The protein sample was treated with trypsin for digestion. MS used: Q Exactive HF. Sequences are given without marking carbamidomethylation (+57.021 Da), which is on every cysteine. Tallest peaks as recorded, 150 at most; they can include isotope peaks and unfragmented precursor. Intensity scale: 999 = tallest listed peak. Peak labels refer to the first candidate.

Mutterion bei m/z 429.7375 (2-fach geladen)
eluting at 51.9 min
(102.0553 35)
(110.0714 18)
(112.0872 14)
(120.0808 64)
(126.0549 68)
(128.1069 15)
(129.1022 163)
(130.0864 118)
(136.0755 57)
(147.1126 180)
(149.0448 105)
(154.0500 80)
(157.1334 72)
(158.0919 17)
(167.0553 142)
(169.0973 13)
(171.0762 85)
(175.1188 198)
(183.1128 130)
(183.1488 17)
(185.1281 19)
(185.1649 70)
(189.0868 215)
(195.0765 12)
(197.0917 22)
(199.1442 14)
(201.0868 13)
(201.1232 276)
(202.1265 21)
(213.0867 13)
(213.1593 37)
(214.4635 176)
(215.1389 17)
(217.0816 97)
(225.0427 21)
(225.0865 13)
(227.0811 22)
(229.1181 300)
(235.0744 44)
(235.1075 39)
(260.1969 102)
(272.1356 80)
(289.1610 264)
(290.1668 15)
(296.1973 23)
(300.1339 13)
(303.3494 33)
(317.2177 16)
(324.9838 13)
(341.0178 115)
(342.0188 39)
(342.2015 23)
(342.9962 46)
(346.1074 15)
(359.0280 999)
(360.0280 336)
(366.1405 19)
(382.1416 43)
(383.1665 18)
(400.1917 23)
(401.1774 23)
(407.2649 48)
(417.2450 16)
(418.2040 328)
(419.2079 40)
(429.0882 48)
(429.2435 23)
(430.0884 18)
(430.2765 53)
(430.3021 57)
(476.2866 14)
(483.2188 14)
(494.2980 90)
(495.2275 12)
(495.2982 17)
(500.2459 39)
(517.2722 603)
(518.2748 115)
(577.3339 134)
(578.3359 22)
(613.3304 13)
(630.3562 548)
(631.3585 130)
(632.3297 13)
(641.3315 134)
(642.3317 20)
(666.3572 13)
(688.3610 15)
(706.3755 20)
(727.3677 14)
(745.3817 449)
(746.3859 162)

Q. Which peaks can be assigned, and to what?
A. y1 +R at 175.1188 | y2 +N at 289.1610 | y3 +E at 418.2040 | y4 +V at 517.2722 | y5 +I at 630.3562 | y6 +D at 745.3817 | b2 +LD at 229.1181 | b3 +I at 342.2015 | y1-NH3 at 158.0919 | y2-NH3 at 272.1356 | y3-H2O at 400.1917 | y3-NH3 at 401.1774 | y4-NH3 at 500.2459 | y5-NH3 at 613.3304 | y6-H2O at 727.3677 | a2 at 201.1232 | int IV-CO at 185.1649 | int IV at 213.1593 | imm. E at 102.0553 | imm. R-NH3 at 112.0872 | a2 iso1 at 202.1265 | y2 iso1 at 290.1668 | y3 iso1 at 419.2079 | y4 iso1 at 518.2748 | y5 iso1 at 631.3585 | y6 iso1 at 746.3859

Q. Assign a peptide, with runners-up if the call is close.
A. LDIVENR (99%)